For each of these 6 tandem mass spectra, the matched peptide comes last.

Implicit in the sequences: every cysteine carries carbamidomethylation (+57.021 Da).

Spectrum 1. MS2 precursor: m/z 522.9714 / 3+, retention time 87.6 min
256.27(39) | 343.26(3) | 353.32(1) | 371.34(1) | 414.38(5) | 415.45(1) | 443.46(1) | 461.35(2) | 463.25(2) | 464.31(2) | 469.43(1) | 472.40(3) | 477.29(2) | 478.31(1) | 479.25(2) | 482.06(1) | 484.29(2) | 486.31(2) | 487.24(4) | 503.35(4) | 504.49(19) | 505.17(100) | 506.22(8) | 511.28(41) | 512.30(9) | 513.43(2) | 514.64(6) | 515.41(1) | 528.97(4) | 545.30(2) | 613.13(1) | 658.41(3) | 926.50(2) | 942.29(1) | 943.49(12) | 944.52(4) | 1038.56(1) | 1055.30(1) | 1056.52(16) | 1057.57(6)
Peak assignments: 343.26 -> y3 | 414.38 -> y4 | 511.28 -> y5 | 658.41 -> b6 | 943.49 -> b9 | 472.40 -> b9++ | 1056.52 -> b10 | 528.97 -> b10++ | 256.27 -> a3 or y5++ | 415.45 -> y4 isotope | 512.30 -> y5 isotope | 944.52 -> b9 isotope | 1057.57 -> b10 isotope
Sequence: ILGNFILDGIPAAPR - 0.90
Calculated monoisotopic mass: 1565.8930 Da | Protein: Chaperone protein DnaK (dnaK, P0C922) | Location: 448-462

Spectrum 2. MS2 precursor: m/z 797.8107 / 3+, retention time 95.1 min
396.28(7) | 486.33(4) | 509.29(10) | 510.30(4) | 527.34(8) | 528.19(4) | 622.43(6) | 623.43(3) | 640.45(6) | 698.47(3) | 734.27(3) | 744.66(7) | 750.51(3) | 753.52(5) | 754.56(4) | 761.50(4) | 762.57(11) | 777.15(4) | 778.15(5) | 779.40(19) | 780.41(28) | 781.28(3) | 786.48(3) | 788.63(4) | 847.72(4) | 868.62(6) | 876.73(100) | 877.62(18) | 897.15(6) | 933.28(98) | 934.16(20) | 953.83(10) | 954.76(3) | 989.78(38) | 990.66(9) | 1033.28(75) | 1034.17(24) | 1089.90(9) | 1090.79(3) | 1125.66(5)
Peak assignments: 486.33 -> y4 | 698.47 -> y6 | 868.62 -> y8 | 734.27 -> y15++ | 876.73 -> y18++ | 933.28 -> y19++ | 989.78 -> y20++ | 1033.28 -> y21++ | 1089.90 -> y22++ | 527.34 -> b6 | 640.45 -> b7 | 762.57 -> b17++ | 847.72 -> b19++ | 897.15 -> b20++ | 953.83 -> b21++ | 396.28 -> b5-H2O | 509.29 -> b6-H2O | 510.30 -> b6-H2O isotope
Sequence: AAALSIIPTSTGAAKAVGLVLPELK - 0.99
Calculated monoisotopic mass: 2390.4148 Da | Protein: Glyceraldehyde-3-phosphate dehydrogenase (gap, P46795) | Location: 201-225

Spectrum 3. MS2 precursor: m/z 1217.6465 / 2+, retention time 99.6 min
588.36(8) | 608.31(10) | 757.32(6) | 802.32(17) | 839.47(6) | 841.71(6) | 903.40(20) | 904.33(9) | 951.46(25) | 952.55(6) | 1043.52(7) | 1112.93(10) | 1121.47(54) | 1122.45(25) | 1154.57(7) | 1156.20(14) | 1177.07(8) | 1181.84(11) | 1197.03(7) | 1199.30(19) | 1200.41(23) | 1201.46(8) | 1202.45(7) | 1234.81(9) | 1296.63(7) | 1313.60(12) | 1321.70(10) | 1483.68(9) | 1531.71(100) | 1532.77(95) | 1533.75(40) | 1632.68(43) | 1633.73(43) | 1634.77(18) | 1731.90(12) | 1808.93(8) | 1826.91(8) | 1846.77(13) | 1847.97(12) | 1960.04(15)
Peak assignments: 608.31 -> y6 | 951.46 -> y9 | 1121.47 -> y11 | 1234.81 -> y12 | 1321.70 -> y13 | 1531.71 -> y15 | 1632.68 -> y16 | 1731.90 -> y17 | 1846.77 -> y18 | 1960.04 -> y19 | 588.36 -> b5 | 802.32 -> b7 | 903.40 -> b8 | 1200.41 -> b11 | 1313.60 -> b12 | 1483.68 -> b14 | 1826.91 -> b17 | 757.32 -> y15-H2O++ | 1296.63 -> b12-NH3 | 1808.93 -> b17-H2O | 904.33 -> b8 isotope | 952.55 -> y9 isotope | 1122.45 -> y11 isotope | 1201.46 -> b11 isotope | 1532.77 -> y15 isotope | 1633.73 -> y16 isotope
Sequence: DM[+15.9949]VLLDVTPLSLGIETLGGVM[+15.9949]TK - 0.90
Calculated monoisotopic mass: 2433.2747 Da | Protein: Chaperone protein DnaK (dnaK, P0C922) | Location: 383-405

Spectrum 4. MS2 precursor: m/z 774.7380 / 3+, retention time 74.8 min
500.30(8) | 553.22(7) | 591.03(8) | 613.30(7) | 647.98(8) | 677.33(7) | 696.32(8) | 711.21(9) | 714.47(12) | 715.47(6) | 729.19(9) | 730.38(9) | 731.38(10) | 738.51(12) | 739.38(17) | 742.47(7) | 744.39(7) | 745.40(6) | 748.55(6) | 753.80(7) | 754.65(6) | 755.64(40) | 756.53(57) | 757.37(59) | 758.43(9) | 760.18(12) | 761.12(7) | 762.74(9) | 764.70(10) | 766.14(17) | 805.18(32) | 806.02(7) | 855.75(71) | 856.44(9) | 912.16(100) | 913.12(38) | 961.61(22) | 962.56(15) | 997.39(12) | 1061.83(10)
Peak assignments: 731.38 -> y6 | 755.64 -> y13++ | 805.18 -> y14++ | 855.75 -> y15++ | 912.16 -> y16++ | 961.61 -> y17++ | 997.39 -> y18++ | 1061.83 -> y19++ | 500.30 -> b5 | 613.30 -> b6 | 714.47 -> b7 | 696.32 -> b7-H2O | 715.47 -> b7 isotope
Sequence: VTEAVITVPAYFNDAQRQATK - 0.90
Calculated monoisotopic mass: 2321.2016 Da | Protein: Chaperone protein DnaK (dnaK, P0C922) | Location: 135-155

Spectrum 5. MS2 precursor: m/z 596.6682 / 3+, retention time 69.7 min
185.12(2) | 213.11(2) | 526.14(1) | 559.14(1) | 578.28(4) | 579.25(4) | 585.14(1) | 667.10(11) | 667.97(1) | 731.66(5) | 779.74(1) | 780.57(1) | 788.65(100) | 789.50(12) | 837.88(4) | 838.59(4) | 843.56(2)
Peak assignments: 667.10 -> y13++ | 731.66 -> y14++ | 788.65 -> y15++ | 837.88 -> y16++ | 213.11 -> b2
Sequence: IVNEPTAAALAYGIEKK - 0.90
Calculated monoisotopic mass: 1786.9829 Da | Protein: Chaperone protein DnaK (dnaK, P0C922) | Location: 168-184

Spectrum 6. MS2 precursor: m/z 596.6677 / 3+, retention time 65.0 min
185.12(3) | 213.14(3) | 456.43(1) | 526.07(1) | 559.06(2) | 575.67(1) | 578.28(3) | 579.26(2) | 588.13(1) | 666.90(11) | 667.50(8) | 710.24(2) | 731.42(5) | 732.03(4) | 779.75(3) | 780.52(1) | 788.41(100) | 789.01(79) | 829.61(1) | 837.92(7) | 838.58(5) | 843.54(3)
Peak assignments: 666.90 -> y13++ | 731.42 -> y14++ | 788.41 -> y15++ | 837.92 -> y16++ | 213.14 -> b2 | 185.12 -> a2
Sequence: IVNEPTAAALAYGIEKK - 0.90
Calculated monoisotopic mass: 1786.9829 Da | Protein: Chaperone protein DnaK (dnaK, P0C922) | Location: 168-184

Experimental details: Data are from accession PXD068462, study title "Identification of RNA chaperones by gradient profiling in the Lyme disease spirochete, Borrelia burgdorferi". Origin (species): Borreliella burgdorferi. Proteolytic enzyme: trypsin. How were the spectra acquired? On LTQ Orbitrap Velos, using CID. The fragment scans are low resolution (about ±0.5 m/z).